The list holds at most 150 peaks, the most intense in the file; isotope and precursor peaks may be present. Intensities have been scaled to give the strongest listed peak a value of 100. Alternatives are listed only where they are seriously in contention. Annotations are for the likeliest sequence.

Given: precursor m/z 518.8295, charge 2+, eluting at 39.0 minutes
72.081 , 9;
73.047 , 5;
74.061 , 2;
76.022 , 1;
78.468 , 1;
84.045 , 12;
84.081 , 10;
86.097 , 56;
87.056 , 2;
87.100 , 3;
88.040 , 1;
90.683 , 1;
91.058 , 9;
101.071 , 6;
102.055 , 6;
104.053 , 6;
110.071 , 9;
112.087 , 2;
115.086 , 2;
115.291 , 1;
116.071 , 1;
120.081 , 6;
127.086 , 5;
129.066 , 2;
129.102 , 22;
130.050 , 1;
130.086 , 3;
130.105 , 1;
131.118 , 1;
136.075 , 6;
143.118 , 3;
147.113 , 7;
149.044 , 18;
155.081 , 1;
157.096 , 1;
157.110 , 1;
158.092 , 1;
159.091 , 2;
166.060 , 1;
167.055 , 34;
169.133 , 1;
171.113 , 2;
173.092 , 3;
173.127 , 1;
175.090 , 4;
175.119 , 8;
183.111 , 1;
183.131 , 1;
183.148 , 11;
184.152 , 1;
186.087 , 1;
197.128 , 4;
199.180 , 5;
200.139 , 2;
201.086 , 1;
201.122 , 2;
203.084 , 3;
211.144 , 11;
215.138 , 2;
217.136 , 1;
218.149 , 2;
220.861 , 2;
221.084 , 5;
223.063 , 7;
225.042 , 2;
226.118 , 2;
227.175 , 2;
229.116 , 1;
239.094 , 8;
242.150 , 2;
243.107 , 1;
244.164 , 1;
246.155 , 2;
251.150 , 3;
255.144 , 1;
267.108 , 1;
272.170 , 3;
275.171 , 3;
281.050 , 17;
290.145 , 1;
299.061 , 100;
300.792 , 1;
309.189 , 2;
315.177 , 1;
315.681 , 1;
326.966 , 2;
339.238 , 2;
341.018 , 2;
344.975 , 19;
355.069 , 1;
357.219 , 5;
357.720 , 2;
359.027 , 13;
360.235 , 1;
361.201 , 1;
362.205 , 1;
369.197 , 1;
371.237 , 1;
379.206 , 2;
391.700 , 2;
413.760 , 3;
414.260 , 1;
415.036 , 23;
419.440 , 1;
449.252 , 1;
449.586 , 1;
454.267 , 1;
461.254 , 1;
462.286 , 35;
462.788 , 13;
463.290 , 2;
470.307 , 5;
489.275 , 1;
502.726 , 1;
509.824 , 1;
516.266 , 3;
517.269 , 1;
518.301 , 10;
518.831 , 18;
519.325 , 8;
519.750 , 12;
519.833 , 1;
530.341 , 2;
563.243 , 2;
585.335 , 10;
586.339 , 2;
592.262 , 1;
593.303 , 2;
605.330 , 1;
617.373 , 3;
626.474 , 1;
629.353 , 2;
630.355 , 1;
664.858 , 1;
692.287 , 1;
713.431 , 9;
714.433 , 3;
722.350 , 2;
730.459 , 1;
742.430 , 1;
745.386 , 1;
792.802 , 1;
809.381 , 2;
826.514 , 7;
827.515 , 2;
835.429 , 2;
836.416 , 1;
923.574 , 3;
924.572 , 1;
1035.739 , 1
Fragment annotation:
ion	m/z
imm. L/I	86.097
y8++	462.286
precursor++	518.831
y8++ M+1	462.788
a2+	183.148
b2+	211.144
imm. K-NH3	84.081
y5+	585.335
imm. V	72.081
y6+	713.431
y1+	175.119
y7+	826.514
y6++	357.219
y4+	470.307
y8+	923.574
b5-H2O++	275.171
y2+	272.170
y6+ M+1	714.433
y7++	413.760
imm. L/I M+1	87.100
internal PLK	339.238
y7+ M+1	827.515
y5+ M+1	586.339
imm. R-NH3	112.087
y6++ M+1	357.720
b4-NH3++	218.149
y8++ M+2	463.290
internal PLKD	454.267
y3+	371.237
precursor-H2O++	509.824
y1-NH3+	158.092
imm. D	88.040
y2-NH3+	255.144
y8+ M+1	924.572
y1-H2O+	157.110
y7++ M+1	414.260
a2+ M+1	184.152
Plausible peptides:
#1 IPLKDVVPR 0.99
Mods: none | Calculated monoisotopic mass: 1035.6441 Da | Precursor error: +0.4 ppm | Cleavages seen: 8 of 8 | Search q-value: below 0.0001 | Protein: Tyrosine-protein kinase CSK (CSK, P41240) | Location: 390-398 | Precursor neutral mass: 1035.644 Da | Stretches of unproven order: none

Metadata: organism=Homo sapiens. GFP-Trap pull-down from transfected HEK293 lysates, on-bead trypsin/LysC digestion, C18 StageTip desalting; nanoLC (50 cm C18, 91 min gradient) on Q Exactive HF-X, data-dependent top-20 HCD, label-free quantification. Experimental condition: strain: HEK293; material: cell lysate; extract: GFP-Trap affinity pull-down. The digest was prepared with trypsin. Peptides were fragmented with HCD and the spectra were recorded on Q Exactive HF-X.